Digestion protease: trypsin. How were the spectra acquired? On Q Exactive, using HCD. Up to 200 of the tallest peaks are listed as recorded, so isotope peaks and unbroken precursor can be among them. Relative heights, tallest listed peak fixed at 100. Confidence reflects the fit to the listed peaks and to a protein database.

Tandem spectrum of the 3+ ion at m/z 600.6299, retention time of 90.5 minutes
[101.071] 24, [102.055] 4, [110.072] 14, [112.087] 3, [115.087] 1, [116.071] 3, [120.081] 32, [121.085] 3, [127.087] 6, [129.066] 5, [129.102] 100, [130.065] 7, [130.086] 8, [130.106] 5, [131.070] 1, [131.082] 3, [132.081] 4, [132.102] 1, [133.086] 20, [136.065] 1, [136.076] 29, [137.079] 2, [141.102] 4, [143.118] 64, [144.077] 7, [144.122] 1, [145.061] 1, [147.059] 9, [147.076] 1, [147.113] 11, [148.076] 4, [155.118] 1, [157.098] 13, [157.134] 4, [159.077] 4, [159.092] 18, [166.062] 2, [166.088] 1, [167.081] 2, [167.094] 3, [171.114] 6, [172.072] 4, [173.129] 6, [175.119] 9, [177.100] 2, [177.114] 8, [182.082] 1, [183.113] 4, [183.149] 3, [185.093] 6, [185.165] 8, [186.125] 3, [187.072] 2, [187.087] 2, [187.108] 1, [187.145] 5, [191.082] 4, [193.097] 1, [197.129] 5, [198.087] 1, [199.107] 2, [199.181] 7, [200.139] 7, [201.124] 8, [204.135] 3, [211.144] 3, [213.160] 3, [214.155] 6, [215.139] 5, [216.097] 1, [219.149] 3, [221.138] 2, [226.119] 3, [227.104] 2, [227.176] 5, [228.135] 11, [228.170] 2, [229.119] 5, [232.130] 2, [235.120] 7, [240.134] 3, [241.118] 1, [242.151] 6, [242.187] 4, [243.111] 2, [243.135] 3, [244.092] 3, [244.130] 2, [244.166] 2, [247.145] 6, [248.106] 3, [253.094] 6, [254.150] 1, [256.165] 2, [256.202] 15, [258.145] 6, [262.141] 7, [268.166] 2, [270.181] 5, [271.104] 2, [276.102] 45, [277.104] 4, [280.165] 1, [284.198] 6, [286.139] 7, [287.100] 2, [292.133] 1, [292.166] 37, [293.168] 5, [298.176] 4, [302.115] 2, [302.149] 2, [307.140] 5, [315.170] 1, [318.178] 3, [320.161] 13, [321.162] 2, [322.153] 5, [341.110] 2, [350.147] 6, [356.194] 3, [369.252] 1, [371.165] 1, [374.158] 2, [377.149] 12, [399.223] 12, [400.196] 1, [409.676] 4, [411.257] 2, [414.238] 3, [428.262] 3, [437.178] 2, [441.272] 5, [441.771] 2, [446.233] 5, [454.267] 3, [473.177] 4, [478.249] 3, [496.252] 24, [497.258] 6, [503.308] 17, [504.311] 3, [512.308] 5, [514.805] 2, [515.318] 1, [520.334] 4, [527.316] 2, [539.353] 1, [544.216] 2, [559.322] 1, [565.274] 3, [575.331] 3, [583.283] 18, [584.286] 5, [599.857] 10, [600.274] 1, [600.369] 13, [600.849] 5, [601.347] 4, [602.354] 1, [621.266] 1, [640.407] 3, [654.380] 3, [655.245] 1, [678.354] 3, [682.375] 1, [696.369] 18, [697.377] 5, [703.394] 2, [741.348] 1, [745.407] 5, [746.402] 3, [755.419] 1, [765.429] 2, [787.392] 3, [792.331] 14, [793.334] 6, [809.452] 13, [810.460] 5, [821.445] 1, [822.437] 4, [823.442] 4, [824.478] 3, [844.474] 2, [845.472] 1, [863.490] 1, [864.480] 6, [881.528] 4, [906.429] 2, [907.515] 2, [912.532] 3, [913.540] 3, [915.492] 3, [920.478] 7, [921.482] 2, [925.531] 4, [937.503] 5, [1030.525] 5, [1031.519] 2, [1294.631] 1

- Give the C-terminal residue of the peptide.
  That is lysine (K).

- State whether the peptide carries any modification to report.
  Yes, the peptide is modified: carbamidomethylation on the N-terminus.

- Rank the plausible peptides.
  [+57.0215]-VYWDNGAQIISPHDK [0.90]

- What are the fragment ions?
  {"147.113": "y1", "262.141": "y2", "496.252": "y4", "583.283": "y5", "696.369": "y6", "809.452": "y7", "937.503": "y8", "1294.631": "y12", "157.098": "b1", "320.161": "b2", "621.266": "b4", "792.331": "b6", "130.086": "y1-NH3", "244.130": "y2-H2O", "565.274": "y5-H2O", "678.354": "y6-H2O", "920.478": "y8-NH3", "302.149": "b2-H2O", "129.102": "a1", "292.166": "a2", "478.249": "a3", "243.111": "internal-NGA", "280.165": "internal-ISP-H2O", "287.100": "internal-DNG", "298.176": "internal-ISP", "322.153": "internal-SPH", "350.147": "internal-PHD", "371.165": "internal-NGAQ", "411.257": "internal-IISP", "437.178": "internal-SPHD", "473.177": "internal-WDNG", "101.071": "Imm-Q", "110.072": "Imm-H", "136.076": "Imm-Y", "159.092": "Imm-W", "130.106": "a1 M+1", "137.079": "Imm-Y M+1", "293.168": "a2 M+1", "321.162": "b2 M+1", "497.258": "y4 M+1", "584.286": "y5 M+1", "697.377": "y6 M+1", "793.334": "b6 M+1", "810.460": "y7 M+1", "921.482": "y8-NH3 M+1"}

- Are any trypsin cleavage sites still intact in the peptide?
  No missed cleavages.

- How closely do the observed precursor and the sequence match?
  The mass error is +2.2 ppm, as the calculated m/z is 600.6286.